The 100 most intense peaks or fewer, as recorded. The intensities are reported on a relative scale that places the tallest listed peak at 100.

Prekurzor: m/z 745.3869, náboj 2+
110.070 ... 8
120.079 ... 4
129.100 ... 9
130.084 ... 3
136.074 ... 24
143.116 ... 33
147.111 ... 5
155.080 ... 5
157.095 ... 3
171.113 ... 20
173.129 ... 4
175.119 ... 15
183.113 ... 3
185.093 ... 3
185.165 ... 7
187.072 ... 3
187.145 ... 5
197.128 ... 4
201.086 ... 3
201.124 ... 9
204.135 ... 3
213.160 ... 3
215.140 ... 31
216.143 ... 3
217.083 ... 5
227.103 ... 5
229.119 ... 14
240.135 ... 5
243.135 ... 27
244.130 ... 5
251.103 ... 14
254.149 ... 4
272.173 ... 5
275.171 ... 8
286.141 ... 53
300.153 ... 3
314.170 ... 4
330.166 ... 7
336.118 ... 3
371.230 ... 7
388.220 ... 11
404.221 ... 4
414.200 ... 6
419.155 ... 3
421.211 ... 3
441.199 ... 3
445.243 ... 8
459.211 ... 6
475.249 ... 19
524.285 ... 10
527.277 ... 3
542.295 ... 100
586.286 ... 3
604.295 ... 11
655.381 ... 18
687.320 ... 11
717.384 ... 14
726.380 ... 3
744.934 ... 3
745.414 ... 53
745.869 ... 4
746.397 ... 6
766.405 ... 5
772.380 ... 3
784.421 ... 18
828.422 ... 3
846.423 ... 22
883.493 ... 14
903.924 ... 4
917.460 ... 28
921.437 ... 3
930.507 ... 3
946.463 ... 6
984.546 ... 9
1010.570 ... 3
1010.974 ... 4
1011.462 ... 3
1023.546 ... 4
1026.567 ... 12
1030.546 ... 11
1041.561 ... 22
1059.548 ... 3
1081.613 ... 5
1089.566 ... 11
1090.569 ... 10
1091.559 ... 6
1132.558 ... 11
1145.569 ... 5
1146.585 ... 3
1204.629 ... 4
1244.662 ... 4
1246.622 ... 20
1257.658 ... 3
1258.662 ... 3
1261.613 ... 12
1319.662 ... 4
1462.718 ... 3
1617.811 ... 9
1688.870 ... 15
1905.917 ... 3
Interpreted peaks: 147.111 y1+ +K, 204.135 y2+ +G, 388.220 y4+ +PS, 445.243 y5+ +G, 542.295 y6+ +P, 655.381 y7+ +L, 784.421 y8+ +E, 883.493 y9+ +V, 984.546 y10+ +T, 1041.561 y11+ +G, 1204.629 y12+ +Y, 1319.662 y13+ +D, 171.113 b2+ +GI, 286.141 b3+ +D, 130.084 y1-NH3+, 524.285 y6-H2O+, 766.405 y8-H2O+, 1023.546 y11-H2O+, 143.116 a2+, 330.166 int. TVE, 336.118 int. DYG, 421.211 int. YGTV, 136.074 imm(Y)
Interpretation: GIDYGTVELPGPSGK
Confidence: 90%
Formula: C66H104N16O23 | Theoretical neutral mass: 1488.7460 Da | Error: +8.9 ppm | Bond coverage: 12 of 14 | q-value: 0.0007 | From protein: Multiple sugar-binding protein (msmE1, A0ABY3Z0C5) | Protein positions: 285-299 | Protein's organism: Streptomyces rimosus | Precursor neutral mass: 1488.759 Da | Stretches of unproven order: G1-I2, P12-S13

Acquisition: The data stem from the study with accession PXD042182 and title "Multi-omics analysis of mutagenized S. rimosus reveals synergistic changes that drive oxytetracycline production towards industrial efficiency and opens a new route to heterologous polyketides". Sample source (organism): Streptomyces rimosus subsp. rimosus. Experimental condition: material: cells. Proteolytic enzyme: trypsin. MS/MS acquired on Q Exactive HF. Fragments with a clear isotope pattern were recalculated as singly charged ions.